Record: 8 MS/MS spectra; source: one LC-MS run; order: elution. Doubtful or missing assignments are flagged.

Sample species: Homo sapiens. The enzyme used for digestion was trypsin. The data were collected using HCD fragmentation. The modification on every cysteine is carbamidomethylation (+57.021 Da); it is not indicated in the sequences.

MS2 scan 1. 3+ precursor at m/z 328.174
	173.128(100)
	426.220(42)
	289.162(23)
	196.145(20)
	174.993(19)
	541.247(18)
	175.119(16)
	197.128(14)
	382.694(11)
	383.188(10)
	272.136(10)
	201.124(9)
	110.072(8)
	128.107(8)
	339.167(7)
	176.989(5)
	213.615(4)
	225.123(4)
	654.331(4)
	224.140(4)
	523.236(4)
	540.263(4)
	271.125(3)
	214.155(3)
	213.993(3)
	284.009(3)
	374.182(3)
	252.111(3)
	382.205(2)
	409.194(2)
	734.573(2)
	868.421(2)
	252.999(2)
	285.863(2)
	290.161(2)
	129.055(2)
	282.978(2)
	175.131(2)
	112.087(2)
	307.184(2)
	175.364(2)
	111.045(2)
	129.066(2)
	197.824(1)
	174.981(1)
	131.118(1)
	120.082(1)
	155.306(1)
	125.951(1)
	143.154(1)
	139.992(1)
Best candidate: SLQLN(deam)HNR
Certainty: confident, 99%
Mods: deamidation on N5
Chemical formula: C40H67N15O14
Observed mass: 981.500 Da
Labelled peaks: 110.072 = imm. H, 112.087 = imm. R-NH3, 173.128 = a2, 175.119 = y1, 201.124 = b2, 213.615 = y3^2, 252.111 = int. HN, 271.125 = y4^2, 272.136 = y2-NH3, 289.162 = y2, 339.167 = b6-NH3^2, 383.188 = y6-NH3^2, 409.194 = y3-NH3, 426.220 = y3, 523.236 = y4-H2O, 540.263 = b5-NH3, 541.247 = y4, 654.331 = y5

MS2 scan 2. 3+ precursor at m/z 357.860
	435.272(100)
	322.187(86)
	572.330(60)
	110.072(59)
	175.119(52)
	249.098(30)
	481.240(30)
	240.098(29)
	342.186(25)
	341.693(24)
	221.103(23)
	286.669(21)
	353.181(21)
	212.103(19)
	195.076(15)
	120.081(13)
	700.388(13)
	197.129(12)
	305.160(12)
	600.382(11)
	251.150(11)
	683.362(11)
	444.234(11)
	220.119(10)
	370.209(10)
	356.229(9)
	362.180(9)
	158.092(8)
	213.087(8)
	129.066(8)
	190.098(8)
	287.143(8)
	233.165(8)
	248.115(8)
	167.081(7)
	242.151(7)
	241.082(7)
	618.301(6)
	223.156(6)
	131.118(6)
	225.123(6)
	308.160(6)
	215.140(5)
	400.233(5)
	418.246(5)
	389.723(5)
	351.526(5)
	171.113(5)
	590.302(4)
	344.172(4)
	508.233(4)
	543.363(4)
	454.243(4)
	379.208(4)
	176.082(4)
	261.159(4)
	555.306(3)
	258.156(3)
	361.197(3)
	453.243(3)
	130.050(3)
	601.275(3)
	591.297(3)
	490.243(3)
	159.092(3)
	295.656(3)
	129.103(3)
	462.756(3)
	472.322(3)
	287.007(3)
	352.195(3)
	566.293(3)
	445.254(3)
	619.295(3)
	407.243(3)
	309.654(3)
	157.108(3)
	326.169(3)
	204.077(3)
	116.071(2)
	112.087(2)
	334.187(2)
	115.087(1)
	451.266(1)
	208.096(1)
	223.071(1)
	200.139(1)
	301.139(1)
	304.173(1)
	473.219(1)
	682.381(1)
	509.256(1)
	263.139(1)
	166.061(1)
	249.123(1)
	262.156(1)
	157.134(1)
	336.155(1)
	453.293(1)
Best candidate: QEIQHLFR with an M+1 precursor
Certainty: probable, 90%
Mods: none
Chemical formula: C48H75N15O13
Observed mass: 1070.558 Da (M+1 peak)
Labelled peaks: 110.072 = imm. H, 112.087 = imm. R-NH3, 120.081 = imm. F, 157.108 = y1-H2O, 158.092 = y1-NH3, 175.119 = y1, 223.156 = int. HL-CO, 233.165 = int. LF-CO, 240.098 = b2-H2O, 241.082 = b2-NH3, 242.151 = int. IQ, 251.150 = int. HL, 261.159 = int. LF, 286.669 = y4^2, 305.160 = y2-NH3, 309.654 = b5-H2O^2, 322.187 = y2, 342.186 = y5-NH3^2, 351.526 = p-H2O^3, 353.181 = b3-H2O, 379.208 = int. IQH, 407.243 = y6^2, 418.246 = y3-NH3, 435.272 = y3, 462.756 = y7-H2O^2, 481.240 = b4-H2O, 555.306 = y4-NH3, 572.330 = y4, 618.301 = b5-H2O, 683.362 = y5-NH3, 700.388 = y5

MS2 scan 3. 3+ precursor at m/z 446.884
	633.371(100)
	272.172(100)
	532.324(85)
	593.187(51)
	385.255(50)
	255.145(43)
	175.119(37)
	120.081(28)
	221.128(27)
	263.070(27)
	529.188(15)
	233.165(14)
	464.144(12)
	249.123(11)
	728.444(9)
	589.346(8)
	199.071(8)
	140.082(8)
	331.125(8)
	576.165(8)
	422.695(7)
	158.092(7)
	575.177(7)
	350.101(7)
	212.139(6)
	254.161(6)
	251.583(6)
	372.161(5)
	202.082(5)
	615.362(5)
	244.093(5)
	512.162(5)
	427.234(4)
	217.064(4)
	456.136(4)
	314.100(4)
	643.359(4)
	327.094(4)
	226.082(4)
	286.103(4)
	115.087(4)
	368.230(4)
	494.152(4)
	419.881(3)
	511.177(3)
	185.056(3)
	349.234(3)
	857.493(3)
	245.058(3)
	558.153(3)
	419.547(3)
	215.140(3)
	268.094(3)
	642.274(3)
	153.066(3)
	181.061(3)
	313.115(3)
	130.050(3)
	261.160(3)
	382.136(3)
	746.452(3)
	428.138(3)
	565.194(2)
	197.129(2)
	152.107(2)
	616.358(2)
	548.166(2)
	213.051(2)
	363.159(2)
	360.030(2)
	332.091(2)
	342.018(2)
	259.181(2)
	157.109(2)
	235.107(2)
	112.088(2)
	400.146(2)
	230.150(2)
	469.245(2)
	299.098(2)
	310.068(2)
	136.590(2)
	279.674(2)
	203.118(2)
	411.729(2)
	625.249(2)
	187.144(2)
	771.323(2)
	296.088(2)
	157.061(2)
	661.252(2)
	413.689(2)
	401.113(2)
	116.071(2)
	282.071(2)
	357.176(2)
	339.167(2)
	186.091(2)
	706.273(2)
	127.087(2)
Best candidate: M(ox)DSNELTFIPR
Certainty: confident, 99%
Mods: oxidation on M1
Chemical formula: C57H91N15O20S
Observed mass: 1337.630 Da
Labelled peaks: 112.088 = imm. R-NH3, 120.081 = imm. F, 136.590 = y2^2, 157.109 = y1-H2O, 158.092 = y1-NH3, 175.119 = y1, 187.144 = int. LT-CO, 197.129 = int. LT-H2O, 199.071 = b2-CH4SO, 202.082 = int. SN, 215.140 = int. LT, 221.128 = int. TF-CO, 226.082 = int. NE-H2O, 233.165 = int. FI-CO, 244.093 = int. NE, 245.058 = b2-H2O, 249.123 = int. TF, 254.161 = y2-H2O, 255.145 = y2-NH3, 261.160 = int. FI, 263.070 = b2, 272.172 = y2, 286.103 = b3-CH4SO, 313.115 = int. SNE-H2O, 331.125 = int. SNE, 332.091 = b3-H2O, 339.167 = int. NEL-H2O, 350.101 = b3, 357.176 = int. NEL, 368.230 = y3-NH3, 385.255 = y3, 400.146 = b4-CH4SO, 464.144 = b4, 529.188 = b5-CH4SO, 532.324 = y4, 565.194 = a5, 575.177 = b5-H2O, 576.165 = b5-NH3, 593.187 = b5, 615.362 = y5-H2O, 633.371 = y5, 642.274 = b6-CH4SO, 706.273 = b6, 728.444 = y6-H2O, 746.452 = y6, 857.493 = y7-H2O

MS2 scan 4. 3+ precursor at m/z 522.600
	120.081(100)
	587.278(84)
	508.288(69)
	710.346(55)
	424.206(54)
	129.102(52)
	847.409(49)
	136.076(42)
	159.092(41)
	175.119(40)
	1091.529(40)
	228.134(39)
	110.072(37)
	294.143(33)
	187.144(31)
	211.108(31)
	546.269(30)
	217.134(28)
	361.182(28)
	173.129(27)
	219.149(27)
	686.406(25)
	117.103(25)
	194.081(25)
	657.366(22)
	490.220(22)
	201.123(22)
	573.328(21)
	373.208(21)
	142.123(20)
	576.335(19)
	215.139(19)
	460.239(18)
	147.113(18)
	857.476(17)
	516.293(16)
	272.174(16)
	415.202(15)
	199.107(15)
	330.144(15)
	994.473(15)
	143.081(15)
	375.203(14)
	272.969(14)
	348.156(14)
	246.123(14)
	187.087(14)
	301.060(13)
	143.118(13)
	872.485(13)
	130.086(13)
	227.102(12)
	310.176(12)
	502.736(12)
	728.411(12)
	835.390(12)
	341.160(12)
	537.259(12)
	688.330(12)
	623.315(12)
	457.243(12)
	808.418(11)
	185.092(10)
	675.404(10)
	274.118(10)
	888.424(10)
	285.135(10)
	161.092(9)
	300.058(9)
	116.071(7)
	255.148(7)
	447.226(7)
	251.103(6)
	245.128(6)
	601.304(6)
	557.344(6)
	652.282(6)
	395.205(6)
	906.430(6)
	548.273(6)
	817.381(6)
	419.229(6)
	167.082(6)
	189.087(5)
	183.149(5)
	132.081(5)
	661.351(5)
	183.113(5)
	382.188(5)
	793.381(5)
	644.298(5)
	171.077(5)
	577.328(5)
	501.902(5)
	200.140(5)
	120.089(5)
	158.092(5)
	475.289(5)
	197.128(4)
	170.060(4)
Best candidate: VQFVPFHSDLGYR with an M+1 precursor
Certainty: probable, 90%
Mods: none
Chemical formula: C74H105N19O19
Observed mass: 1564.778 Da (M+1 peak)
Labelled peaks: 110.072 = imm. H, 120.081 = imm. F, 136.076 = imm. Y, 158.092 = y1-NH3, 175.119 = y1, 197.128 = int. VP, 200.140 = a2, 211.108 = b2-NH3, 217.134 = int. PF-CO, 228.134 = b2, 245.128 = int. PF, 285.135 = int. FH, 375.203 = b3, 382.188 = int. PFH, 395.205 = y3, 415.202 = y7-H2O^2, 419.229 = b7-H2O^2, 424.206 = y7^2, 457.243 = b4-NH3, 508.288 = y4, 537.259 = y9-H2O^2, 546.269 = y9^2, 623.315 = y5, 710.346 = y6, 847.409 = y7, 994.473 = y8, 1091.529 = y9

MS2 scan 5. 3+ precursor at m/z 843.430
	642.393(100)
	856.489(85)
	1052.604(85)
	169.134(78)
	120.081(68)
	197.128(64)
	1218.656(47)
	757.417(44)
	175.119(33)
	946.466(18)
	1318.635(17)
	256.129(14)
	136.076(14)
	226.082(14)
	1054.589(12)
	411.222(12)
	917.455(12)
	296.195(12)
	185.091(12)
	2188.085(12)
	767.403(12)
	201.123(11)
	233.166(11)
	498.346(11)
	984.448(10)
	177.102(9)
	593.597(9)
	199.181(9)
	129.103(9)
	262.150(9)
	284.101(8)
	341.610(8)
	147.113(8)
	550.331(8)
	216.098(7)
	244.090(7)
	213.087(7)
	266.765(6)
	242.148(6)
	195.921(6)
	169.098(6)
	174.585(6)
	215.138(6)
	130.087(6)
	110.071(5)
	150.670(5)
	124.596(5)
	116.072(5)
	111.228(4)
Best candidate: VDGFQ(deam)DAHLYETVPVVDGSPILR
Certainty: likely, 75%
Next best: VDGFQDAHLYETVPVVDGSPILR with an M+1 precursor - unlikely, 15%
A deamidated peptide is hard to tell from a heavier isotope of the unmodified one.
Observed mass: 2527.268 Da
Labelled peaks under the best match: 110.071 = imm. H, 120.081 = imm. F, 136.076 = imm. Y, 169.134 = int. VP-CO, 175.119 = y1, 185.091 = int. SP, 197.128 = int. VP, 201.123 = int. TV, 296.195 = int. VPV, 411.222 = int. PVVD, 498.346 = y4, 642.393 = y6, 757.417 = y7, 856.489 = y8, 984.448 = b9, 1052.604 = y10

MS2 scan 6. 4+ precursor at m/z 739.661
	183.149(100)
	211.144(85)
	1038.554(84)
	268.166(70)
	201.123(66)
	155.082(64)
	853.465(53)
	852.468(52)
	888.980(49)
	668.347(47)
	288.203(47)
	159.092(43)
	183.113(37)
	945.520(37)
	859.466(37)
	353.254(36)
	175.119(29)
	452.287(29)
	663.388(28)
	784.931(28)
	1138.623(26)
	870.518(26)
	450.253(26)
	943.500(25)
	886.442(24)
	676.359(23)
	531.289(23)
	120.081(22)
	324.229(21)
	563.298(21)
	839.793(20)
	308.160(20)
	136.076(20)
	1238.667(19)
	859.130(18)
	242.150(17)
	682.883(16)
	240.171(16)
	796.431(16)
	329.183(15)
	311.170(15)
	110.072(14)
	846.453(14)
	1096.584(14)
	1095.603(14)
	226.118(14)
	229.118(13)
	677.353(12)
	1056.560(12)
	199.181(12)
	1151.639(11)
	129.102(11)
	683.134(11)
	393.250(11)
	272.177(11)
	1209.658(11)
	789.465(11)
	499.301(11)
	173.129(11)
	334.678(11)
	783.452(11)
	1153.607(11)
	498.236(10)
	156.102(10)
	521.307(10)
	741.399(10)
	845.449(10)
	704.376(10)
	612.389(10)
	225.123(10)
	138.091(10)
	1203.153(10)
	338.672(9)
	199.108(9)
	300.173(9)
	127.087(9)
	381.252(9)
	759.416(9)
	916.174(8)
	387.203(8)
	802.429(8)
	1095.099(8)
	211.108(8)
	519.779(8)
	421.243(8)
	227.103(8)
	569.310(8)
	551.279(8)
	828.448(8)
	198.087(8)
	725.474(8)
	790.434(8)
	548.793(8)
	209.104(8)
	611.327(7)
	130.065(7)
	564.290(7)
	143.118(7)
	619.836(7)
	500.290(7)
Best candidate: LPGLPEGAFREVPLLQSLWLAHNEIR
Certainty: probable, 90%
Mods: none
Chemical formula: C137H215N37O36
Observed mass: 2954.615 Da
Labelled peaks: 110.072 = imm. H, 120.081 = imm. F, 159.092 = imm. W, 175.119 = y1, 183.149 = a2, 211.144 = b2, 240.171 = a3, 268.166 = b3, 288.203 = y2, 311.170 = int. LQS-H2O, 324.229 = int. PLL, 329.183 = int. LQS, 334.678 = y5^2, 353.254 = a4, 381.252 = b4, 387.203 = int. SLW, 452.287 = int. PLLQ, 500.290 = int. SLWL, 519.779 = y8^2, 531.289 = y4, 551.279 = int. PGLPEG, 611.327 = y10-NH3^2, 619.836 = y10^2, 668.347 = y5, 852.468 = y7, 853.465 = y7+i, 859.130 = y22^3, 859.466 = y22^3+i, 1151.639 = y9, 1238.667 = y10

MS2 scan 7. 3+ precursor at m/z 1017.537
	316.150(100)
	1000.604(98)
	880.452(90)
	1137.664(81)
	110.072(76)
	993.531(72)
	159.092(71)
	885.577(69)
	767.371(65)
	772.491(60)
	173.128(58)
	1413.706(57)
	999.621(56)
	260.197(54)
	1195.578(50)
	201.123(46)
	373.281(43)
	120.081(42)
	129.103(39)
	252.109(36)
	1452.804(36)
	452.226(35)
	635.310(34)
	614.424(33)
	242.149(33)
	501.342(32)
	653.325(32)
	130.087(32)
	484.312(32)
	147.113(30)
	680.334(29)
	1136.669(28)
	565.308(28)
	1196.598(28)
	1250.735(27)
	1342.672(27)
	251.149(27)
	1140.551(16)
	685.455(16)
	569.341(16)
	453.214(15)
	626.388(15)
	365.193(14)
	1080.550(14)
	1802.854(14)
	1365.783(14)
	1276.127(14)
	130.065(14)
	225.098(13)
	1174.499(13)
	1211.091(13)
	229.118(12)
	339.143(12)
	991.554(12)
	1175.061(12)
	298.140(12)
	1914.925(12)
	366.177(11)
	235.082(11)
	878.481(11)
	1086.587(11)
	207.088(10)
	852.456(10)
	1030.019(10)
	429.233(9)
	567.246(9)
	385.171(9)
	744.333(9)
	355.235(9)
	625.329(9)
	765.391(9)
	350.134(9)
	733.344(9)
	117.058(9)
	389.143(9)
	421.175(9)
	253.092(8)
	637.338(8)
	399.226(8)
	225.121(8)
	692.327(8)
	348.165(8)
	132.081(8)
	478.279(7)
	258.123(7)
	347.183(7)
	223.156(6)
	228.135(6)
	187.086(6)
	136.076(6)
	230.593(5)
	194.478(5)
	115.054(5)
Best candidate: SLDLSHNLISDFAWSDLHNLSALQLLK
Certainty: confident, 99%
Mods: none
Chemical formula: C138H216N36O42
Observed mass: 3049.589 Da
Labelled peaks: 110.072 = imm. H, 120.081 = imm. F, 129.103 = y1-H2O, 130.087 = y1-NH3, 147.113 = y1, 159.092 = imm. W, 173.128 = a2, 201.123 = b2, 207.088 = int. SH-H2O, 223.156 = int. LH-CO, 225.098 = int. SH, 228.135 = int. NL, 229.118 = int. LD, 242.149 = int. LQ, 251.149 = int. LH, 252.109 = int. HN, 258.123 = int. AW, 260.197 = y2, 298.140 = b3-H2O, 316.150 = b3, 339.143 = int. SHN, 350.134 = int. SDF, 355.235 = int. LQL, 365.193 = int. HNL, 366.177 = int. DLH, 373.281 = y3, 389.143 = int. WSD, 421.175 = int. SDFA, 429.233 = b4, 452.226 = int. LSHN, 478.279 = int. HNLI, 484.312 = y4-NH3, 501.342 = y4, 614.424 = y5, 625.329 = a6, 635.310 = b6-H2O, 653.325 = b6, 685.455 = y6, 767.371 = b7, 772.491 = y7, 852.456 = a8, 880.452 = b8, 885.577 = y8, 993.531 = b9, 999.621 = y9, 1136.669 = y10, 1175.061 = b21-NH3^2, 1342.672 = b12, 1413.706 = b13, 1914.925 = b17

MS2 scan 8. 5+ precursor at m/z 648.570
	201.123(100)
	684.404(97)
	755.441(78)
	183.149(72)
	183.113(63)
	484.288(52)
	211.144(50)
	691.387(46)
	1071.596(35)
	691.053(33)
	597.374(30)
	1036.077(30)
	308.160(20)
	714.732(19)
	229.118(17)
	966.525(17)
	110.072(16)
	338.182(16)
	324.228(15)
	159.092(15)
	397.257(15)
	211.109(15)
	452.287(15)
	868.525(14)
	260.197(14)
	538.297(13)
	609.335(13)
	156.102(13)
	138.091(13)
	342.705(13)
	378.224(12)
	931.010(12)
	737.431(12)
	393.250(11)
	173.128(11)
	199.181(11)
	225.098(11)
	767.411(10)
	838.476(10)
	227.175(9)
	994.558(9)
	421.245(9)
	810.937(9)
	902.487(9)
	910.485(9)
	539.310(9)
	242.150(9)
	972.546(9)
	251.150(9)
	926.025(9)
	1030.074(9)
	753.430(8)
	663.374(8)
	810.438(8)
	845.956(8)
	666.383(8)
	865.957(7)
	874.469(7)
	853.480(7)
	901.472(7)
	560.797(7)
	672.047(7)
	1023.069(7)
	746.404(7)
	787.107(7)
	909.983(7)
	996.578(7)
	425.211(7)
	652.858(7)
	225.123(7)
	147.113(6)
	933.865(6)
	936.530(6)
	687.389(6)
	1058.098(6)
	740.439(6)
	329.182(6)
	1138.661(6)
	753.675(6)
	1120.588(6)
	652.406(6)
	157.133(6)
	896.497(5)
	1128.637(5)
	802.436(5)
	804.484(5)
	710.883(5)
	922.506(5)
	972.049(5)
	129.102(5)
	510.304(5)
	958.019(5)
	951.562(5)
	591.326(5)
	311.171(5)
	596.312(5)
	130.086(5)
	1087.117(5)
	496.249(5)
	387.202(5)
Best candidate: EVPLLQSLWLAHNEIRTVAAGALASLSHLK with an M+1 precursor
Certainty: probable, 85%
Mods: none
Chemical formula: C147H241N41O41
Observed mass: 3237.814 Da (M+1 peak)
Labelled peaks: 110.072 = imm. H, 129.102 = y1-H2O, 130.086 = y1-NH3, 147.113 = y1, 159.092 = imm. W, 183.149 = int. PL-CO, 199.181 = int. LL-CO, 201.123 = a2, 211.109 = b2-H2O, 211.144 = int. PL, 225.098 = int. SH, 227.175 = int. LL, 229.118 = b2, 242.150 = int. LQ, 251.150 = int. HL, 260.197 = y2, 308.160 = b3-H2O, 311.171 = int. LQS-H2O, 324.228 = int. PLL, 329.182 = int. LQS, 338.182 = int. LSH, 342.705 = y6^2, 378.224 = y7^2, 387.202 = int. SLW, 397.257 = y3, 421.245 = b4-H2O, 425.211 = int. SLSH, 452.287 = int. PLLQ, 484.288 = y4, 597.374 = y5, 652.406 = int. PLLQSL, 663.374 = y19^3, 684.404 = y6, 737.431 = y7-H2O, 755.441 = y7, 804.484 = y16^2, 853.480 = y24^3, 868.525 = y8, 926.025 = y18^2, 933.865 = y26^3, 994.558 = y19^2, 996.578 = y10, 1030.074 = y20^2, 1138.661 = y12